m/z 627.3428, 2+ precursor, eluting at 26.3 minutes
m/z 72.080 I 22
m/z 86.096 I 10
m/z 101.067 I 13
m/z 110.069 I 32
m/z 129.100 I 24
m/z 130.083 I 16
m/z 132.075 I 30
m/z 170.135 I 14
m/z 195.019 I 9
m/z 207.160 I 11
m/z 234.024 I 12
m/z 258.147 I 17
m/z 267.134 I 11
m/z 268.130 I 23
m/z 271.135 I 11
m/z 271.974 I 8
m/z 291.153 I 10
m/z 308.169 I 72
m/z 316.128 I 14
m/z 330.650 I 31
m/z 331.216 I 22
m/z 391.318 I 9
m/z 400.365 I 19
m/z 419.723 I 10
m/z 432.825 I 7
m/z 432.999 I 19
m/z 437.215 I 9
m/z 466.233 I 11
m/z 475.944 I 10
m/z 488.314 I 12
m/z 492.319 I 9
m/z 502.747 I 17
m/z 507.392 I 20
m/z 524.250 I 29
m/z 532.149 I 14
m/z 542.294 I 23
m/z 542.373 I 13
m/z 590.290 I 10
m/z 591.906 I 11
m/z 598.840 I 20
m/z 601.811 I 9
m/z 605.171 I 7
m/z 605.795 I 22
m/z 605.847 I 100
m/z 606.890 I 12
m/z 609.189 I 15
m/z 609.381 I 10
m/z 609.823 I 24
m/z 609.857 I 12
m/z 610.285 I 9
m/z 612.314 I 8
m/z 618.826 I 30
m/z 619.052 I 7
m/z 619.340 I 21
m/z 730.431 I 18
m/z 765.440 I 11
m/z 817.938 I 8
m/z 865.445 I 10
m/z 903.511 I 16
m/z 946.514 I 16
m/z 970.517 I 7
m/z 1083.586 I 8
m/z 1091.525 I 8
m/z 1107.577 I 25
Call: GLHESAK(+43.01)VIEK
Confidence: fairly high, 90%
Mods: carbamylation on K7; Share of listed intensity explained: 32%; Bond coverage: 8 of 10; Observed mass: 1252.671 Da; Residues the ladder does not order: A6-K7, I9-E10
Annotated peaks: 308.17 (b3) | 110.07 (Imm-H) | 618.83 (precursor-NH3^2+) | 524.25 (b5) | 1107.58 (b10) | 542.29 (y9^2+) | 72.08 (Imm-V) | 598.84 (y10^2+) | 730.43 (y6) | 258.15 (y2-H2O) | 946.51 (y8) | 488.31 (y4) | 865.45 (b8) | 86.10 (Imm-L/I) | 437.22 (b4) | 1083.59 (y9)

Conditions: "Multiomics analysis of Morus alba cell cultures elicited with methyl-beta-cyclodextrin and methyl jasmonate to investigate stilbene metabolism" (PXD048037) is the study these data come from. Taxon: Morus alba. Conditions of this sample: material: suspension culture cells; extract: total protein, phenol extraction, tryptic digest. Digestion enzyme: trypsin. Instrument: 6550 iFunnel Q-TOF LC/MS (fragmentation by CID).